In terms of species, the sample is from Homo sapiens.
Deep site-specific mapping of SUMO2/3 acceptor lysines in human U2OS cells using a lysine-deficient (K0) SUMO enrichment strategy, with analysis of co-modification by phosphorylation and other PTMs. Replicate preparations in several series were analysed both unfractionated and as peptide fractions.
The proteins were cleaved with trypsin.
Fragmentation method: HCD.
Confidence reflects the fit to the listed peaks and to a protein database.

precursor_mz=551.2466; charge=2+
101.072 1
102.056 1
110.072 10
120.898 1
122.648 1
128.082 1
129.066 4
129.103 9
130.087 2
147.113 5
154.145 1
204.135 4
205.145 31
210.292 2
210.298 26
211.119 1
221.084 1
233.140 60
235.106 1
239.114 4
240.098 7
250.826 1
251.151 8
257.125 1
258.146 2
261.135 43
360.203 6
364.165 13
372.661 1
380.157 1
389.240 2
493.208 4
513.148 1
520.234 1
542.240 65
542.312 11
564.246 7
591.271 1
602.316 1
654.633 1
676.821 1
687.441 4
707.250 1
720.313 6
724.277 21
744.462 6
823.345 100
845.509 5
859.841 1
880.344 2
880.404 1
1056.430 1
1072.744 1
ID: [+42.0106]-VHVC[+57.0215]AEC[+57.0215]GK [high]
Calculated mass: 1100.4743 Da
Mass error: +3.9 ppm
Backbone bonds with an ion: 7 of 8
Explained peaks:
101.072 1 none
102.056 1 imm E
110.072 10 imm H
120.898 1 none
122.648 1 none
128.082 1 none
129.066 4 none
129.103 9 y1-H2O
130.087 2 y1-NH3
147.113 5 y1
154.145 1 none
204.135 4 y2
205.145 31 none
210.292 2 none
210.298 26 none
211.119 1 none
221.084 1 none
233.140 60 none
235.106 1 none
239.114 4 none
240.098 7 none
250.826 1 none
251.151 8 a2
257.125 1 none
258.146 2 none
261.135 43 b2-H2O
360.203 6 b3-H2O
364.165 13 y3
372.661 1 none
380.157 1 none
389.240 2 none
493.208 4 y4
513.148 1 none
520.234 1 b4-H2O
542.240 65 parent-H2O++
542.312 11 none
564.246 7 y5
591.271 1 b5-H2O
602.316 1 none
654.633 1 none
676.821 1 none
687.441 4 none
707.250 1 y6-NH3
720.313 6 b6-H2O
724.277 21 y6
744.462 6 none
823.345 100 y7
845.509 5 none
859.841 1 none
880.344 2 b7-H2O
880.404 1 none
1056.430 1 none
1072.744 1 none